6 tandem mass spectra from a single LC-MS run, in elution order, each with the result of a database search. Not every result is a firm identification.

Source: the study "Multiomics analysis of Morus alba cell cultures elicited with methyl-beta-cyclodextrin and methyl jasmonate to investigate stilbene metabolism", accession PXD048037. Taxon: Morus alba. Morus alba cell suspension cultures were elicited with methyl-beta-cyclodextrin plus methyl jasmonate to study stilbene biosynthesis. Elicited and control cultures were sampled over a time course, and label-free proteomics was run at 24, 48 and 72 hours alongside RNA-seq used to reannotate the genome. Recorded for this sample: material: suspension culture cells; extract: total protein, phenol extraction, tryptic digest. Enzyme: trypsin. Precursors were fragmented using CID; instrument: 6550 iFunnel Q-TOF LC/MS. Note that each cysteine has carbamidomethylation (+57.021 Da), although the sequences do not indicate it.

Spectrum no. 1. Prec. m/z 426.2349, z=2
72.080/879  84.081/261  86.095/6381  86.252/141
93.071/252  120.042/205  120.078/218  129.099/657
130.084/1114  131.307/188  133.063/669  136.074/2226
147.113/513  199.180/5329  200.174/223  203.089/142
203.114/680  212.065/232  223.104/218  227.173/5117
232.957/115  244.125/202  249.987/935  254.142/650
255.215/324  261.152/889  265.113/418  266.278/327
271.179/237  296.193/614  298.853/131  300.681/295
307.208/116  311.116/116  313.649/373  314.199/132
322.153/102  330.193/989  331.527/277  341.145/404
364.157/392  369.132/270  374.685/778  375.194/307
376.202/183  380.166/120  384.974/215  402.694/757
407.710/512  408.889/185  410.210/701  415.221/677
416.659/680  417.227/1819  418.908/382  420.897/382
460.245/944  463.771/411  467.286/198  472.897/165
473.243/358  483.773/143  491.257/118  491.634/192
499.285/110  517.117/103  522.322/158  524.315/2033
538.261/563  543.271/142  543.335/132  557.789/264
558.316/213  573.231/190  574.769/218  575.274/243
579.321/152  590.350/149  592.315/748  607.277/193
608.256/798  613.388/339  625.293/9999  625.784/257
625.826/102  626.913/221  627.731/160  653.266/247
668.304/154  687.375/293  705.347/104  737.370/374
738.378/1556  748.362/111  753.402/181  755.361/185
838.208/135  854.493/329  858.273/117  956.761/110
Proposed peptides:
- LLSYNNK [very high, 99%]
PTMs: none
Precursor mass error: +0.4 ppm
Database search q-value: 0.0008
Peaks accounted for: 84.081 K-NH3 immonium, 86.095 L/I immonium, 130.084 y1-NH3+, 136.074 Y immonium, 147.113 y1+, 199.180 a2+, 227.173 b2+, 244.125 y2-NH3+, 261.152 y2+, 296.193 b3-H2O+, 375.194 y3+, 417.227 p-H2O++, 538.261 y4+, 607.277 y5-H2O+, 608.256 y5-NH3+, 625.293 y5+, 705.347 b6+, 738.378 y6+

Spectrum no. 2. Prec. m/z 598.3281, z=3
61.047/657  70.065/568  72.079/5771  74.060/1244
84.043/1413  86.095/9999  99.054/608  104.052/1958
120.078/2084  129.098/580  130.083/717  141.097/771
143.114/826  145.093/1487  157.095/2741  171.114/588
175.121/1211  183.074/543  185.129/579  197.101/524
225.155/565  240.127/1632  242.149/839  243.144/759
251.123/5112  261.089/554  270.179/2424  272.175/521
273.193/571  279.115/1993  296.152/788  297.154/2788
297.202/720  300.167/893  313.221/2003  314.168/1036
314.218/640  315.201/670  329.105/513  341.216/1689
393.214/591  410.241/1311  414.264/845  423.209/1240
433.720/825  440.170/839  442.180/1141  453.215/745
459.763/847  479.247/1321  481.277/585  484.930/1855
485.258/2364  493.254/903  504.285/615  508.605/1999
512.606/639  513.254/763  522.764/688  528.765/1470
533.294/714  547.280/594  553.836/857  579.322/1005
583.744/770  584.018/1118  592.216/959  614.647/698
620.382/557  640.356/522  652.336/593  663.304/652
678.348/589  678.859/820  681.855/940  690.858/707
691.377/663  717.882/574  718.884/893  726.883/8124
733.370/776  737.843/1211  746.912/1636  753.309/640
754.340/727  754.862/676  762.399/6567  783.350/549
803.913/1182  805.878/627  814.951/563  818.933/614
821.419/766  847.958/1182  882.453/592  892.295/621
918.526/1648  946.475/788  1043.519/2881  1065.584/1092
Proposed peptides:
- VGIAPAQIPTSFGHELR [very high, 99%]
PTMs: none
Precursor mass error: -0.4 ppm
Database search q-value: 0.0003
Peaks accounted for: 70.065 P immonium, 72.079 V immonium, 74.060 T immonium, 84.043 E-H2O immonium, 86.095 L/I immonium, 120.078 F immonium, 157.095 b2+, 175.121 y1+, 242.149 internal GIA, 270.179 b3+, 297.154 y5-H2O++, 313.221 a4+, 341.216 b4+, 423.209 y7++, 513.254 y9-H2O++, 678.348 y12++, 717.882 y13-H2O++, 726.883 y13++, 762.399 y14++, 818.933 y15++, 946.475 y8+, 1043.519 y9+

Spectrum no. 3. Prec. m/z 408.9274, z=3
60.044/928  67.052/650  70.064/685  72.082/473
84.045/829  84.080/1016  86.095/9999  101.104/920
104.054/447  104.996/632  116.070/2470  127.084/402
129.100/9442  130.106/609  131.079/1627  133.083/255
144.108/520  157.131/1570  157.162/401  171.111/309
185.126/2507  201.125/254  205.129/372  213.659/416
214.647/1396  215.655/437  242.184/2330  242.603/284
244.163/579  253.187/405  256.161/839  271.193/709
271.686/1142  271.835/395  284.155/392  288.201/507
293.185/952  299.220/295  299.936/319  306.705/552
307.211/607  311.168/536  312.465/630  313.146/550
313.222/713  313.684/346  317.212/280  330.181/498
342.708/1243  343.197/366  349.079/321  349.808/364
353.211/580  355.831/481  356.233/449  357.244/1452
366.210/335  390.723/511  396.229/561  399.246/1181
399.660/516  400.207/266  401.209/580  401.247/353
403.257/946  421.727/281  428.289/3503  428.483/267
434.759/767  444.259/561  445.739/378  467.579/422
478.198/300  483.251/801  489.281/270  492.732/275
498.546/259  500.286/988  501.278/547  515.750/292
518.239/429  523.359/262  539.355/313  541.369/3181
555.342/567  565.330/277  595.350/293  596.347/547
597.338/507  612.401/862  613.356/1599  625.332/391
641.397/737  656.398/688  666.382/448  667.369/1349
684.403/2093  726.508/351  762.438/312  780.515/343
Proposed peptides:
- KKGSSPVLIPAK [moderate, 70%]
Peaks accounted for: 60.044 S immonium, 70.064 P immonium, 72.082 V immonium, 84.080 K-NH3 immonium, 86.095 L/I immonium, 129.100 b2++, 201.125 y2-NH3+, 214.647 y4++, 271.193 y5++, 342.708 b7++, 399.246 b8++, 401.247 b4+, 403.257 p-NH3+++, 428.289 y4+, 541.369 y5+, 666.382 b7-H2O+, 667.369 b7-NH3+, 684.403 b7+

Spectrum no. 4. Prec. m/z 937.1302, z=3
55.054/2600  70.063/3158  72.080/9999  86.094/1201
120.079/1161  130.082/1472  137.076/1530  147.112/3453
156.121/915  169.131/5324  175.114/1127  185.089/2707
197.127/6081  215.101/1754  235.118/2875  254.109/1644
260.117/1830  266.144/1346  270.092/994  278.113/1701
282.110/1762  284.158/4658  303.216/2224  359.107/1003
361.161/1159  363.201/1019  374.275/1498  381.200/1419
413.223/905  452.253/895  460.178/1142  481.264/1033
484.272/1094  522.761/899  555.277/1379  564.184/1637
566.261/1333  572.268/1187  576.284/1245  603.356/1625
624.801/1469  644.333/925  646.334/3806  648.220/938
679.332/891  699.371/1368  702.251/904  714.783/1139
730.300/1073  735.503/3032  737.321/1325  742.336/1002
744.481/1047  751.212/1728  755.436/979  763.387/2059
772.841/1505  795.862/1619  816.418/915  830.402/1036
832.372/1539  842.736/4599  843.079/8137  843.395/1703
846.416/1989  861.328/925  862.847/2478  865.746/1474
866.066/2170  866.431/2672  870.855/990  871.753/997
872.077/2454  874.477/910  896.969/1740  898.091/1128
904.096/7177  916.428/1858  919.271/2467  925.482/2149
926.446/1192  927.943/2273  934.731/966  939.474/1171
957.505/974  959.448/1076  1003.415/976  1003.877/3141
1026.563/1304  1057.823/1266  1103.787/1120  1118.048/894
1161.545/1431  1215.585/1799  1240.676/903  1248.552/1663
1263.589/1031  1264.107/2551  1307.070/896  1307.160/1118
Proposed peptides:
- VPSPPAVNYTTLSSFSWEQDNDKVK [high, 90%]
PTMs: none
Precursor mass error: +2.9 ppm
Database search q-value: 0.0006
Peaks accounted for: 70.063 P immonium, 72.080 V immonium, 86.094 L/I immonium, 120.079 F immonium, 147.112 y1+, 169.131 a2+, 197.127 b2+, 266.144 b3-H2O+, 284.158 b3+, 363.201 b4-H2O+, 374.275 y3+, 572.268 y9-H2O++, 603.356 y5+, 624.801 y10++, 842.736 y22+++, 846.416 y7+, 871.753 y23+++, 904.096 y24+++, 925.482 b9+, 1161.545 y9+, 1240.676 b12+, 1263.589 y22++

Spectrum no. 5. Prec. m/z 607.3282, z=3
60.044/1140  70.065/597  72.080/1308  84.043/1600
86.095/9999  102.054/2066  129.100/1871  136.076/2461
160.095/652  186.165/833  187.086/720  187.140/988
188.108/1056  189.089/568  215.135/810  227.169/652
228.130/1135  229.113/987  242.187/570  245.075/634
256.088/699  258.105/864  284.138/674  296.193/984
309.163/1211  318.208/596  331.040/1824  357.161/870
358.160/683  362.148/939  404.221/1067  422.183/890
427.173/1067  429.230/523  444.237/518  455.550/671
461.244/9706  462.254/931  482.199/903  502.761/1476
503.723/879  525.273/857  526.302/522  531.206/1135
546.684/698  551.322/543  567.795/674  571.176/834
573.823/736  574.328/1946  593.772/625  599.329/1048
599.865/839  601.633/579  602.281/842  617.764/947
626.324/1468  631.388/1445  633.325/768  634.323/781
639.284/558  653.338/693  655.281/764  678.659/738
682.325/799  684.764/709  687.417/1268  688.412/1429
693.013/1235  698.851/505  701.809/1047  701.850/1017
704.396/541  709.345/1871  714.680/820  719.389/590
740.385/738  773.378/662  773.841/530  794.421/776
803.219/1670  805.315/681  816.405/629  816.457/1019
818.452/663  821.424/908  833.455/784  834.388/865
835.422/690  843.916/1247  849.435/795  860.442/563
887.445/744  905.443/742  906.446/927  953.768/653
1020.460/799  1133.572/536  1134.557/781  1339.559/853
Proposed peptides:
- LTVDEIYAVELIGGATR [high, 90%]
PTMs: none
Precursor mass error: -5.5 ppm
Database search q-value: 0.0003
Peaks accounted for: 72.080 V immonium, 84.043 E-H2O immonium, 86.095 L/I immonium, 102.054 E immonium, 136.076 Y immonium, 215.135 b2+, 296.193 b3-H2O+, 358.160 internal DEI, 404.221 y4+, 429.230 b4+, 461.244 y5+, 574.328 y6+, 653.338 b6-H2O+, 687.417 y7+, 794.421 y15-H2O++, 816.405 b7-H2O+, 816.457 y8+, 887.445 b8-H2O+, 1133.572 b10+

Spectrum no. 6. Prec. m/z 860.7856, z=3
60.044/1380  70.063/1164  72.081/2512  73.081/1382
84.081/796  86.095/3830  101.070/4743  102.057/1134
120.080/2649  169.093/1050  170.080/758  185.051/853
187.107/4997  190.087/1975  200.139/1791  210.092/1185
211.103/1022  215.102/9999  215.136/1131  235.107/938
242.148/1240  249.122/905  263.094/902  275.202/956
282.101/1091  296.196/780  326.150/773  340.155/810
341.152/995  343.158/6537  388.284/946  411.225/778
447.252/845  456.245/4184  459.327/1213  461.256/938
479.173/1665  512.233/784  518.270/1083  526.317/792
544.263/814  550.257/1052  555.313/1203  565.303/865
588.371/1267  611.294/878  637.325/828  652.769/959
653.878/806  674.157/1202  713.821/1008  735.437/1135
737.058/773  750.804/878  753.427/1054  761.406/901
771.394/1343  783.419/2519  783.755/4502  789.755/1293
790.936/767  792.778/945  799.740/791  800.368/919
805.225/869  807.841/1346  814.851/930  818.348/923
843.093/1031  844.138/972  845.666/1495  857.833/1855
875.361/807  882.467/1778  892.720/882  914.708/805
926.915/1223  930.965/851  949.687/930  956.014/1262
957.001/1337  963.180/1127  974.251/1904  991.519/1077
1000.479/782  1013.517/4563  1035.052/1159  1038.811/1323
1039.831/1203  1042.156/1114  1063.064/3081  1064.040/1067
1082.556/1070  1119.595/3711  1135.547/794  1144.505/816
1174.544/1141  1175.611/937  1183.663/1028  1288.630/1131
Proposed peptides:
- DVQLVDFIESEFLTEQVEAIKK [very high, 99%]
PTMs: none
Precursor mass error: -0.8 ppm
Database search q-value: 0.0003
Peaks accounted for: 60.044 S immonium, 72.081 V immonium, 84.081 K-NH3 immonium, 86.095 L/I immonium, 101.070 Q immonium, 120.080 F immonium, 187.107 a2+, 215.102 b2+, 275.202 y2+, 343.158 b3+, 388.284 y3+, 456.245 b4+, 459.327 y4+, 555.313 b5+, 588.371 y5+, 761.406 y13++, 800.368 b7-NH3+, 882.467 y15++, 956.014 y16++, 1013.517 y17++, 1063.064 y18++, 1119.595 y19++